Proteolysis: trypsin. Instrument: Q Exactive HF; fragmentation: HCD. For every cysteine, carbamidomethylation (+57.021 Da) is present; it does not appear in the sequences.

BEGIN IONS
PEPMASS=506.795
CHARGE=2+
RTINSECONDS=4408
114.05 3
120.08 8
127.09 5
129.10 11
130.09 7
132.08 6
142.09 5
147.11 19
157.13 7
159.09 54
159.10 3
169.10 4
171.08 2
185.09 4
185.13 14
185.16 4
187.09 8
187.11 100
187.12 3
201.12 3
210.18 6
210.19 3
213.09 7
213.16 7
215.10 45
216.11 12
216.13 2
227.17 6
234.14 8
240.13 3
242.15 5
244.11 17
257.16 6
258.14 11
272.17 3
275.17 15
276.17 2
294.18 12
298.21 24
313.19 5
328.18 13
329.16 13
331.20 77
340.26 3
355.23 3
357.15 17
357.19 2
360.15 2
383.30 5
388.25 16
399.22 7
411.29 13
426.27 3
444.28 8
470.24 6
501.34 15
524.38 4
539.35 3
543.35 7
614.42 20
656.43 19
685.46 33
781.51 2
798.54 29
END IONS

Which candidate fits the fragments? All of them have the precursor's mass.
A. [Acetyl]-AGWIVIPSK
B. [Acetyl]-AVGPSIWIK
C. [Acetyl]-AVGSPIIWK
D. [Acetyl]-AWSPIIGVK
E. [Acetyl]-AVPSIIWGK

Option A, [Acetyl]-AGWIVIPSK. Tally of matched b and y ions: 11 for A, 2 for B, 2 for C, 2 for D and 2 for E.

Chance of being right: 99%
Explained peaks: 114.05 = b1, 129.10 = y1-H2O, 130.09 = y1-NH3, 147.11 = y1, 159.09 = Imm-W, 171.08 = b2, 216.13 = y2-H2O, 234.14 = y2, 272.17 = y5²⁺, 313.19 = y3-H2O, 329.16 = a3, 331.20 = y3, 357.15 = b3, 357.19 = int GWI, 426.27 = y4-H2O, 444.28 = y4, 470.24 = b4, 543.35 = y5, 656.43 = y6
Probable second peptide in the scan: DVLALLLQK [z=2] - 215.10 = b2, 275.17 = y2, 328.18 = b3, 388.25 = y3, 399.22 = b4, 501.34 = y4, 614.42 = y5, 685.46 = y6, 798.54 = y7